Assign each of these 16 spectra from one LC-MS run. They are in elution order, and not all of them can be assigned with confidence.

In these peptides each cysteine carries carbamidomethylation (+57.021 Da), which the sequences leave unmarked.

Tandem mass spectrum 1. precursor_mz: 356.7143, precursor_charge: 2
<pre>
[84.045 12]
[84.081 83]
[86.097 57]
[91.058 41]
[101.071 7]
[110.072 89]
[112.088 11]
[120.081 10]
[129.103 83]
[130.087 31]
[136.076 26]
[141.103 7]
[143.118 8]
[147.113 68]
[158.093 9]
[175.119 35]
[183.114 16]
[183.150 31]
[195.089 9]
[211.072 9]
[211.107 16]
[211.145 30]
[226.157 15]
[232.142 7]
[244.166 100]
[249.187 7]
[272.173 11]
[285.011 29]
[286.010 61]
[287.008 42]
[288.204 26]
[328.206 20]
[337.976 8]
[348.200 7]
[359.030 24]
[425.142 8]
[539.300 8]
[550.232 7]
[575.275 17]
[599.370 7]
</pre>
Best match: no confident match

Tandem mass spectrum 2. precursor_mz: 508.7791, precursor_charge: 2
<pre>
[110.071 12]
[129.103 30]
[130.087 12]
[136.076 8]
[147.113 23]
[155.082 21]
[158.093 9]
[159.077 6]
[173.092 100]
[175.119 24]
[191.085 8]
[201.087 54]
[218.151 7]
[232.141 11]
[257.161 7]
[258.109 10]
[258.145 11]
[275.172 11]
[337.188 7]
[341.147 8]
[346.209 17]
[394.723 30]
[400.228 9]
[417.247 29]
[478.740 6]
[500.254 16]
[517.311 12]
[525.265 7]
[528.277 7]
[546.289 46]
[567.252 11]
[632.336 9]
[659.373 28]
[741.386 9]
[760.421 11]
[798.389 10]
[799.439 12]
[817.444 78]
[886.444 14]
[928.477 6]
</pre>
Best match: LDRDLQTR
Estimated probability: 0.95
Other candidates: -
PTMs: none; Explained intensity: 14%; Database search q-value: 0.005
Peak identities:
<pre>
[110.071 12] = ?
[129.103 30] = ?
[130.087 12] = ?
[136.076 8] = ?
[147.113 23] = ?
[155.082 21] = ?
[158.093 9] = y1-NH3
[159.077 6] = ?
[173.092 100] = ?
[175.119 24] = y1
[191.085 8] = ?
[201.087 54] = ?
[218.151 7] = ?
[232.141 11] = ?
[257.161 7] = ?
[258.109 10] = ?
[258.145 11] = ?
[275.172 11] = ?
[337.188 7] = ?
[341.147 8] = ?
[346.209 17] = ?
[394.723 30] = y6^2
[400.228 9] = ?
[417.247 29] = ?
[478.740 6] = ?
[500.254 16] = ?
[517.311 12] = y4
[525.265 7] = ?
[528.277 7] = ?
[546.289 46] = ?
[567.252 11] = ?
[632.336 9] = y5
[659.373 28] = ?
[741.386 9] = b6
[760.421 11] = ?
[798.389 10] = ?
[799.439 12] = ?
[817.444 78] = ?
[886.444 14] = y7-NH3
[928.477 6] = ?
</pre>

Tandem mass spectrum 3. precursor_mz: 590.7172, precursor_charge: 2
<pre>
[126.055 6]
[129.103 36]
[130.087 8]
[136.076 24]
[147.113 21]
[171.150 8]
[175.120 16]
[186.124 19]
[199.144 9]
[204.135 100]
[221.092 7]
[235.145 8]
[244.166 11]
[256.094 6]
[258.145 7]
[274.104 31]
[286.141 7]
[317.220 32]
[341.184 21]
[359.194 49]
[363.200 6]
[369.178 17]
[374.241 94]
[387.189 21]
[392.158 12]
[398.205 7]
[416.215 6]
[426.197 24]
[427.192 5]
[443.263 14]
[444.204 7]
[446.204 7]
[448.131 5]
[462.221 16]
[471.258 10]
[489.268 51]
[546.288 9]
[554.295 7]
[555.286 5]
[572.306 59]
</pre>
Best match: no confident match

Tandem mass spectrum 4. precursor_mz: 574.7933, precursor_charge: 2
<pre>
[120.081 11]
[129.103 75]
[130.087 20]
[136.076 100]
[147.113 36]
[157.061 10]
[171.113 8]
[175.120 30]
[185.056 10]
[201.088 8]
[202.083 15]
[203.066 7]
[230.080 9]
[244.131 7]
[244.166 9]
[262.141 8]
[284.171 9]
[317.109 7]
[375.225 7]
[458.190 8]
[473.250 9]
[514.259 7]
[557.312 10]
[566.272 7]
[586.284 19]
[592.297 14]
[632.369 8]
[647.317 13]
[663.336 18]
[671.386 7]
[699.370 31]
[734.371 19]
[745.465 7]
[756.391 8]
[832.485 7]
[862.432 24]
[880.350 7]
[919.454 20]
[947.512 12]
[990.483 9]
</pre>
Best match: SNDSLEDKIK
Estimated probability: 0.80
Other candidates: anything else 0.20
Peak identities:
<pre>
[120.081 11] = ?
[129.103 75] = y1-H2O
[130.087 20] = y1-NH3
[136.076 100] = ?
[147.113 36] = y1
[157.061 10] = ?
[171.113 8] = ?
[175.120 30] = ?
[185.056 10] = b2-NH3
[201.088 8] = ?
[202.083 15] = b2
[203.066 7] = ?
[230.080 9] = ?
[244.131 7] = ?
[244.166 9] = ?
[262.141 8] = ?
[284.171 9] = ?
[317.109 7] = b3
[375.225 7] = ?
[458.190 8] = ?
[473.250 9] = ?
[514.259 7] = ?
[557.312 10] = ?
[566.272 7] = precursor-NH3^2
[586.284 19] = ?
[592.297 14] = ?
[632.369 8] = y5
[647.317 13] = ?
[663.336 18] = ?
[671.386 7] = ?
[699.370 31] = ?
[734.371 19] = ?
[745.465 7] = ?
[756.391 8] = ?
[832.485 7] = y7
[862.432 24] = ?
[880.350 7] = ?
[919.454 20] = ?
[947.512 12] = y8
[990.483 9] = ?
</pre>

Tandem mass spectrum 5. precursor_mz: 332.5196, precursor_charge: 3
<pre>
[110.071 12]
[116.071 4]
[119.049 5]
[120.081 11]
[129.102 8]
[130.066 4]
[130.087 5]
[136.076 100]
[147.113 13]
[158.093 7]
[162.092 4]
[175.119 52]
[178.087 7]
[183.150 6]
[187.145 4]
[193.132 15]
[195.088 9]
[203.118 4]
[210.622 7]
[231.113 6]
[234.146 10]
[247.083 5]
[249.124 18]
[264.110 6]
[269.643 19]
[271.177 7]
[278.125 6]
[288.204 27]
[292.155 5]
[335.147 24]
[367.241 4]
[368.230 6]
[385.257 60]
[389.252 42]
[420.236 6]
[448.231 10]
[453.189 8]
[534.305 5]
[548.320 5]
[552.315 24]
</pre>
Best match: no confident match

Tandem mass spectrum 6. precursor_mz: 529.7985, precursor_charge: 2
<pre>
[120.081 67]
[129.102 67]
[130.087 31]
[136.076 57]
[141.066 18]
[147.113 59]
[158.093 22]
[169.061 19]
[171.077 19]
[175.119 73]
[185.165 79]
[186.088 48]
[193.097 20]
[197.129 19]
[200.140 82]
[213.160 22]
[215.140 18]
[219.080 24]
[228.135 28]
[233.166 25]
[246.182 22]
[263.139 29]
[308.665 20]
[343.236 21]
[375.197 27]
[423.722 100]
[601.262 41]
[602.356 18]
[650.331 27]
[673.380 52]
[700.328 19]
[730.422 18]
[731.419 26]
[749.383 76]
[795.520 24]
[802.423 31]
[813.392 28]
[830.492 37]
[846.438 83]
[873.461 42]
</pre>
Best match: VLPPYNEVK
Estimated probability: 0.65
Other candidates: anything else 0.35
Peak identities:
<pre>
[120.081 67] = ?
[129.102 67] = y1-H2O
[130.087 31] = y1-NH3
[136.076 57] = immonium Y
[141.066 18] = ?
[147.113 59] = y1
[158.093 22] = ?
[169.061 19] = ?
[171.077 19] = ?
[175.119 73] = ?
[185.165 79] = a2
[186.088 48] = ?
[193.097 20] = ?
[197.129 19] = ?
[200.140 82] = ?
[213.160 22] = b2
[215.140 18] = ?
[219.080 24] = ?
[228.135 28] = ?
[233.166 25] = ?
[246.182 22] = y2
[263.139 29] = ?
[308.665 20] = ?
[343.236 21] = ?
[375.197 27] = y6^2
[423.722 100] = y7^2
[601.262 41] = internal PPYNE
[602.356 18] = ?
[650.331 27] = ?
[673.380 52] = ?
[700.328 19] = internal PPYNEV
[730.422 18] = ?
[731.419 26] = ?
[749.383 76] = y6
[795.520 24] = ?
[802.423 31] = ?
[813.392 28] = ?
[830.492 37] = ?
[846.438 83] = y7
[873.461 42] = ?
</pre>

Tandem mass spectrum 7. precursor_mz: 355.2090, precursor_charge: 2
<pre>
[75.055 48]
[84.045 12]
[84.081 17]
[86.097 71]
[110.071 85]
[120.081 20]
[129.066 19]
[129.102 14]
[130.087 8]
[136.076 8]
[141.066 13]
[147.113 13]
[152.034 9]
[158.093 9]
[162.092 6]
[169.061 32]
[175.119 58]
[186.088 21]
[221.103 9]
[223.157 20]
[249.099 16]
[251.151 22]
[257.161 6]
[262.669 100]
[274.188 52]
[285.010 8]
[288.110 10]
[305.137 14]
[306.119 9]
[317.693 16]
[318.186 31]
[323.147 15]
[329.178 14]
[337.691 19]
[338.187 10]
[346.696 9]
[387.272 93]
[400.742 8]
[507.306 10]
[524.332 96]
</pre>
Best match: not identified

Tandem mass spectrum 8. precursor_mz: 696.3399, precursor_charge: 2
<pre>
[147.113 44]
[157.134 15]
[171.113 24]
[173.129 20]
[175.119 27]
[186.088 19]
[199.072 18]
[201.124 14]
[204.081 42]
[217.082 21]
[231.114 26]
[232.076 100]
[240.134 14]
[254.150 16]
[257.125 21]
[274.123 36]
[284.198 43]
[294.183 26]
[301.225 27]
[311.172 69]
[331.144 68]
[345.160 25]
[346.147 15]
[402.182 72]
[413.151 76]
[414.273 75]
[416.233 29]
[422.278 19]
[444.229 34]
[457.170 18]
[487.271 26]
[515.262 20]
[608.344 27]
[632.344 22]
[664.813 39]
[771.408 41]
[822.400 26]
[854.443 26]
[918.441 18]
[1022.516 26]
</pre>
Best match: none found

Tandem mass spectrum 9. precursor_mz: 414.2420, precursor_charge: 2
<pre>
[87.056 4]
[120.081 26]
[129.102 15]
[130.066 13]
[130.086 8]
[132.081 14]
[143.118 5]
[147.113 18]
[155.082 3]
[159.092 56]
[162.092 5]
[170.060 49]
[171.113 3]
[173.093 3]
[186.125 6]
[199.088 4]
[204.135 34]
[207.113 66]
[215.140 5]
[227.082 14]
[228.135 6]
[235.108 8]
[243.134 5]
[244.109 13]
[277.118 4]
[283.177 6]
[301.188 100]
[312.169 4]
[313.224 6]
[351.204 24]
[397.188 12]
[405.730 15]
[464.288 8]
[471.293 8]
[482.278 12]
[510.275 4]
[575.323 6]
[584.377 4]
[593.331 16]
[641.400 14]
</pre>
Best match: WGIGIPGK
Estimated probability: 0.98
Other candidates: -
PTMs: none; Explained intensity: 50%; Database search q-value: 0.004
Peak identities:
<pre>
[87.056 4] = ?
[120.081 26] = ?
[129.102 15] = y1-H2O
[130.066 13] = ?
[130.086 8] = y1-NH3
[132.081 14] = ?
[143.118 5] = internal GI-CO
[147.113 18] = y1
[155.082 3] = internal PG
[159.092 56] = immonium W
[162.092 5] = ?
[170.060 49] = ?
[171.113 3] = internal GI
[173.093 3] = ?
[186.125 6] = y2-H2O
[199.088 4] = ?
[204.135 34] = y2
[207.113 66] = ?
[215.140 5] = ?
[227.082 14] = ?
[228.135 6] = internal GIG
[235.108 8] = ?
[243.134 5] = ?
[244.109 13] = b2
[277.118 4] = ?
[283.177 6] = y3-H2O
[301.188 100] = y3
[312.169 4] = ?
[313.224 6] = ?
[351.204 24] = ?
[397.188 12] = ?
[405.730 15] = precursor-NH3^2
[464.288 8] = ?
[471.293 8] = y5
[482.278 12] = ?
[510.275 4] = ?
[575.323 6] = ?
[584.377 4] = y6
[593.331 16] = ?
[641.400 14] = y7
</pre>

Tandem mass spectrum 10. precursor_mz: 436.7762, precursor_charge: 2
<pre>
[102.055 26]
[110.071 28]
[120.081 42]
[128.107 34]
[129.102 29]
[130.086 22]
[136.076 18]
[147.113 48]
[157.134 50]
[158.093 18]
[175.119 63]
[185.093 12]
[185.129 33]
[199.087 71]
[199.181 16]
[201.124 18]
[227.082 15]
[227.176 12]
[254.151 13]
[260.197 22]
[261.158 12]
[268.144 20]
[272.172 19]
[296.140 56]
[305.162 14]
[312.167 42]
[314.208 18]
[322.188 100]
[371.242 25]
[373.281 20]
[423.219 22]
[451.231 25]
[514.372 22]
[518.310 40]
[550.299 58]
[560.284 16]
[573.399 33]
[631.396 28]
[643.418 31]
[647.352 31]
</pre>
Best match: EGISILIK
Estimated probability: 0.80
Other candidates: anything else 0.20
Peak identities:
<pre>
[102.055 26] = a1
[110.071 28] = ?
[120.081 42] = ?
[128.107 34] = ?
[129.102 29] = y1-H2O
[130.086 22] = y1-NH3
[136.076 18] = ?
[147.113 48] = y1
[157.134 50] = ?
[158.093 18] = ?
[175.119 63] = ?
[185.093 12] = ?
[185.129 33] = ?
[199.087 71] = ?
[199.181 16] = ?
[201.124 18] = ?
[227.082 15] = ?
[227.176 12] = ?
[254.151 13] = ?
[260.197 22] = y2
[261.158 12] = ?
[268.144 20] = ?
[272.172 19] = ?
[296.140 56] = ?
[305.162 14] = ?
[312.167 42] = ?
[314.208 18] = ?
[322.188 100] = ?
[371.242 25] = ?
[373.281 20] = y3
[423.219 22] = ?
[451.231 25] = ?
[514.372 22] = ?
[518.310 40] = ?
[550.299 58] = ?
[560.284 16] = ?
[573.399 33] = y5
[631.396 28] = ?
[643.418 31] = ?
[647.352 31] = ?
</pre>

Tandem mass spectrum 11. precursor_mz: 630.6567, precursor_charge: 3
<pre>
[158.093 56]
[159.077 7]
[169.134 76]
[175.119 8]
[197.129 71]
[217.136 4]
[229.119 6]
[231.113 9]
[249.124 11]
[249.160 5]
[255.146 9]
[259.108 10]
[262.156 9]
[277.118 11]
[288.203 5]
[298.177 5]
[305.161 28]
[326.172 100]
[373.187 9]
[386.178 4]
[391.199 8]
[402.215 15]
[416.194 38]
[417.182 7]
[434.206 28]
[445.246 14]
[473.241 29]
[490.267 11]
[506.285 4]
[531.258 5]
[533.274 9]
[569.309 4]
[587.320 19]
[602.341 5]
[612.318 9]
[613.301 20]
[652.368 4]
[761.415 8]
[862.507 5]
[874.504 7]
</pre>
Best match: LKYDGYGACPLLTAYGK
Estimated probability: 0.60
Other candidates: anything else 0.40
Peak identities:
<pre>
[158.093 56] = ?
[159.077 7] = ?
[169.134 76] = ?
[175.119 8] = ?
[197.129 71] = ?
[217.136 4] = ?
[229.119 6] = ?
[231.113 9] = ?
[249.124 11] = ?
[249.160 5] = ?
[255.146 9] = ?
[259.108 10] = ?
[262.156 9] = ?
[277.118 11] = ?
[288.203 5] = ?
[298.177 5] = ?
[305.161 28] = ?
[326.172 100] = ?
[373.187 9] = ?
[386.178 4] = ?
[391.199 8] = ?
[402.215 15] = ?
[416.194 38] = ?
[417.182 7] = ?
[434.206 28] = ?
[445.246 14] = ?
[473.241 29] = ?
[490.267 11] = ?
[506.285 4] = ?
[531.258 5] = ?
[533.274 9] = ?
[569.309 4] = ?
[587.320 19] = ?
[602.341 5] = ?
[612.318 9] = ?
[613.301 20] = ?
[652.368 4] = y6
[761.415 8] = ?
[862.507 5] = y8
[874.504 7] = ?
</pre>

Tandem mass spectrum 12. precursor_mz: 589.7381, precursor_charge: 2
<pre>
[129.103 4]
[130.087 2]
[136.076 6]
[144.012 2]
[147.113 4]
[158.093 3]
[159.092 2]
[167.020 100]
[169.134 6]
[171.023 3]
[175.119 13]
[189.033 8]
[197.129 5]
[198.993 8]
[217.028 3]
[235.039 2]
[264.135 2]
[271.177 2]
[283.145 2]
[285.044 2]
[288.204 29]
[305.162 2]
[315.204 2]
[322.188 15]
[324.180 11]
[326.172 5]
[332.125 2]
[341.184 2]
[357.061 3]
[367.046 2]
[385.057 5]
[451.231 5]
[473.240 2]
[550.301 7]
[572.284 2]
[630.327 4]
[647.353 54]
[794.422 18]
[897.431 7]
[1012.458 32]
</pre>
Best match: not identified

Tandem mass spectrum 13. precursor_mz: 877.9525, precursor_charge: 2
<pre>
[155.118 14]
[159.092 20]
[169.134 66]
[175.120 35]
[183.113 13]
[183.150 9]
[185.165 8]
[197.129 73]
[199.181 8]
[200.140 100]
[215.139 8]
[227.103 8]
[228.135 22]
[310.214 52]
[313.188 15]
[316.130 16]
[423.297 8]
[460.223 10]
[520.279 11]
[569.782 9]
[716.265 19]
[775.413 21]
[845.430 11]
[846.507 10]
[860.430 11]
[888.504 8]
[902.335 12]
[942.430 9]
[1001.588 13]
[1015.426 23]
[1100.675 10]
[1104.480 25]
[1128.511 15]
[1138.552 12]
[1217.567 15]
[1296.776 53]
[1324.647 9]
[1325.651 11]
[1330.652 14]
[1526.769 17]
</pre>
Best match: unidentified

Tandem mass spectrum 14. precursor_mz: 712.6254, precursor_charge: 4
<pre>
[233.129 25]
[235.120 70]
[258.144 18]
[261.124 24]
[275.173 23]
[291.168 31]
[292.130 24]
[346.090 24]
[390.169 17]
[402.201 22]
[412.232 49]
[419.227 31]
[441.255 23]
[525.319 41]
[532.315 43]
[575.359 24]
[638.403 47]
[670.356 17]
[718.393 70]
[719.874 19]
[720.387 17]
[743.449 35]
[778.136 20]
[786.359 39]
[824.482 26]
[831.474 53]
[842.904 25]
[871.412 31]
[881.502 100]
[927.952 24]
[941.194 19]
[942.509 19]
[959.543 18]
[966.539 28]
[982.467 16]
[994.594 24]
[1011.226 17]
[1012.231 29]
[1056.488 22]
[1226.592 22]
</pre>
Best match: not identified
Several fragments fit a peptide of similar m/z: GIPHIYEGDLMKEEELLGWLLHQK, charge 4, m/z 712.87; its peaks: y2 275.173, y3 412.232, y5 638.403, y6 824.482, y7 881.502, b9 982.467, b11 1226.592

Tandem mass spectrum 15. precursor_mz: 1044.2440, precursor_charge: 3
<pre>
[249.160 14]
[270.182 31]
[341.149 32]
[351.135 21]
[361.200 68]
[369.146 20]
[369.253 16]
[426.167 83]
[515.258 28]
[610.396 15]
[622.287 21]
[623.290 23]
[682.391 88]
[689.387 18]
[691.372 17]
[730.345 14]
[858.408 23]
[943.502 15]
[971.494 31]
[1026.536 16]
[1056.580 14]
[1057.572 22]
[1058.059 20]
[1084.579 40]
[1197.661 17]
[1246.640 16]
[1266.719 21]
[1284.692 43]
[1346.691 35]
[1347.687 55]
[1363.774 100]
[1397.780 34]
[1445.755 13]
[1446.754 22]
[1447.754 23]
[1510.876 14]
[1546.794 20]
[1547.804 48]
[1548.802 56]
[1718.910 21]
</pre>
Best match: no peptide assigned

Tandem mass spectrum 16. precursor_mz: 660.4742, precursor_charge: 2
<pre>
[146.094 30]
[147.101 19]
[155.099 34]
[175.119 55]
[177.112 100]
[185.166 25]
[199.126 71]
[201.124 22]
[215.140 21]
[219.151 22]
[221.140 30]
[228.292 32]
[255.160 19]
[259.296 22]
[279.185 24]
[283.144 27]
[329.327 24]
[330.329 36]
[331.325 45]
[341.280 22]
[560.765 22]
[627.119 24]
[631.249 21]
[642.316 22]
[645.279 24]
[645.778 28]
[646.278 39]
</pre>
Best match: unknown

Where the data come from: The sample was prepared from Bombyx mori. Conditions of this sample: material: whole animal; time: pupa, day 3 post-pupation; stage: pupa. Proteolysis was carried out with trypsin. The peptide ions were fragmented by HCD; the mass spectrometer was Orbitrap Exploris 480.